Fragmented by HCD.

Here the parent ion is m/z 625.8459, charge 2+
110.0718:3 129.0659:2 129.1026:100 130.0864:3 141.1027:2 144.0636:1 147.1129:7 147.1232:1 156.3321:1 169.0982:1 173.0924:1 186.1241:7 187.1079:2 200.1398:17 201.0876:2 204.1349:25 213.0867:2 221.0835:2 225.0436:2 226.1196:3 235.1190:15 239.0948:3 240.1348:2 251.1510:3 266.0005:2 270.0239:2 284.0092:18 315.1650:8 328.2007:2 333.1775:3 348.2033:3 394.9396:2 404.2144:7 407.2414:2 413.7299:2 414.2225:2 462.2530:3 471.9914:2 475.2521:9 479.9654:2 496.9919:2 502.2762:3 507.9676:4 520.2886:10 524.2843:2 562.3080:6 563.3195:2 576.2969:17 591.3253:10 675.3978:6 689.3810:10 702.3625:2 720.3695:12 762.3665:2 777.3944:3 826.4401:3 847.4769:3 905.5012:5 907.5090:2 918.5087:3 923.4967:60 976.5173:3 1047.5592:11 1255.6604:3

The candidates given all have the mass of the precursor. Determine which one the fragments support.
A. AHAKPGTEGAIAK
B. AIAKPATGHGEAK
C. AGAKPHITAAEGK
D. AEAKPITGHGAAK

Answer: C, AGAKPHITAAEGK. b and y ion matches: 3 for A, 3 for B, 19 for C and 3 for D.

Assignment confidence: high
What each peak is: {"110.0718": "immonium H", "129.0659": "b2", "129.1026": "y1-18", "130.0864": "y1-17", "147.1129": "y1", "173.0924": "internal TA", "186.1241": "y2-18", "187.1079": "y2-17", "200.1398": "internal AK", "201.0876": "internal AE", "204.1349": "y2", "235.1190": "internal PH", "251.1510": "internal HI", "315.1650": "y3-18", "328.2007": "b4", "333.1775": "y3", "348.2033": "internal PHI", "404.2144": "y4", "407.2414": "b5-18", "413.7299": "y8^2+", "462.2530": "y9^2+", "475.2521": "y5", "520.2886": "internal PHITA", "524.2843": "b11^2+", "562.3080": "b6", "576.2969": "y6", "591.3253": "internal PHITAA", "675.3978": "b7", "689.3810": "y7", "826.4401": "y8", "847.4769": "b9", "905.5012": "y9-18", "918.5087": "b10", "923.4967": "y9", "1047.5592": "b11"}